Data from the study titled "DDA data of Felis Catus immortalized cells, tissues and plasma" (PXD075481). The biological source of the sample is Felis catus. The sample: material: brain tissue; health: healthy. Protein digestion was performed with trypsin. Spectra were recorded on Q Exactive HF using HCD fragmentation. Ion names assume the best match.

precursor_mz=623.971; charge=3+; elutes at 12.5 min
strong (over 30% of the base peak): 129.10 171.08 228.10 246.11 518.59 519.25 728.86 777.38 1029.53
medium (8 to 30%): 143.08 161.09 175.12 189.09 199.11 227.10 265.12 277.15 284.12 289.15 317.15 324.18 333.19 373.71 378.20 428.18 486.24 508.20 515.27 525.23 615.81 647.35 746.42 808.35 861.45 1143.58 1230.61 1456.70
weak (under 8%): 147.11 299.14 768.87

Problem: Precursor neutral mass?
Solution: 1868.891 Da, calculated as (m/z − 1.00728) × 3.

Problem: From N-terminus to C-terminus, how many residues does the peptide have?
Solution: Its length is 19 residues.

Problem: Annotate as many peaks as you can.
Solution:
175.12	y1+
333.19	y3+
519.25	y5+
647.35	y6+
324.18	y6++
746.42	y7+
373.71	y7++
861.45	y8+
1029.53	y10+
515.27	y10++
1143.58	y11+
1230.61	y12+
615.81	y12++
1456.70	y14+
728.86	y14++
777.38	y15++
189.09	b2+
246.11	b3+
317.15	b4+
768.87	y15-NH3++
171.08	b2-H2O+
228.10	b3-H2O+
299.14	b4-H2O+
161.09	a2+
289.15	a4+
199.11	internal PE-CO
227.10	internal PE
284.12	internal PAD
428.18	internal PESN
525.23	internal PPESN

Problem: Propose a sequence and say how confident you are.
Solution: TSGAPPESNPADVKGEGTR
Confidence: 99%
Also possible: nothing close

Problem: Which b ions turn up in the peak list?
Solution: b2, b3 and b4.

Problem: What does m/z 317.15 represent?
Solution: It is b4+ at m/z 317.15: the first 4 residues (TSGA), charge 1+.